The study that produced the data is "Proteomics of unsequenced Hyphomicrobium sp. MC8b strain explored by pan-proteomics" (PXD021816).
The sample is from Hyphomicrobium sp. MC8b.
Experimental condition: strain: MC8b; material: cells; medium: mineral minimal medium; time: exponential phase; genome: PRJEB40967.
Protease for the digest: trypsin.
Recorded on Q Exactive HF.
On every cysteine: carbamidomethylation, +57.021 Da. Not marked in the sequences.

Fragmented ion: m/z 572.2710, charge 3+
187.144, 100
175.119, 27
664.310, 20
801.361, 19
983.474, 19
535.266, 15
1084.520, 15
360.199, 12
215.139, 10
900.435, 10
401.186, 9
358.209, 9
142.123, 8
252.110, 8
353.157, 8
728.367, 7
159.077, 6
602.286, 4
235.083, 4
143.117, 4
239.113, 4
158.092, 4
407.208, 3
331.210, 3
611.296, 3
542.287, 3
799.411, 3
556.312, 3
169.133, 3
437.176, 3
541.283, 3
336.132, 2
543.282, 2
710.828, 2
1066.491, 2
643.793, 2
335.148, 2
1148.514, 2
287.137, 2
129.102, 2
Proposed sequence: TITNHTM[Oxidation]VHEQMTR
Est. probability: 99%
Theoretical neutral mass: 1713.7927 Da | Precursor mass error: -0.9 ppm | Matched intensity: 75% | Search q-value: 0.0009
Interpreted peaks:
y1 175.119
y3 407.208
y4 535.266
y5 664.310
y6 801.361
y6++ 401.186
y7 900.435
y9 1148.514
b2 215.139
y1-NH3 158.092
y8-CH4SO 983.474
y9-CH4SO 1084.520
a2 187.144
int(HT) 239.113
int(NH) 252.110
int(TNH-H2O) 335.148
int(TNH) 353.157